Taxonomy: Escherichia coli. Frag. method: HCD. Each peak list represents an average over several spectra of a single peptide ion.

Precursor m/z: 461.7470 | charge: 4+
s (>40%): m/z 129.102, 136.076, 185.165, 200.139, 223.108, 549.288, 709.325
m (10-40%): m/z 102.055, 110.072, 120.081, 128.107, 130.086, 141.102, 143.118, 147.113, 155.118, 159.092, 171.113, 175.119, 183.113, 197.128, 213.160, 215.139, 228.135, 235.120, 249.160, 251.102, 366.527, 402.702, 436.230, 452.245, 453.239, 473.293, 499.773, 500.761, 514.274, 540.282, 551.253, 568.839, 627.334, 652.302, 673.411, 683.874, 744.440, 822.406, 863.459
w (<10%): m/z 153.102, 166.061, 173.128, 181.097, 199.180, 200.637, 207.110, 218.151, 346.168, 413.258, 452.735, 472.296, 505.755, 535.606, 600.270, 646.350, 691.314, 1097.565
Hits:
* NISYLGVPHSDVTTGKR - highly likely
Formula: C80H130N24O26
Calculated monoisotopic mass: 1842.9588 Da
Matched intensity: 31%
Ion assignments: 110.072 (Imm-H), 136.076 (Imm-Y), 175.119 (y1), 200.139 (a2), 228.135 (b2), 366.527 (y10 3+), 500.761 (y9 2+), 540.282 (y10-H2O 2+), 549.288 (y10 2+), 627.334 (y12 2+), 683.874 (y13 2+), 863.459 (y8), 1097.565 (y10)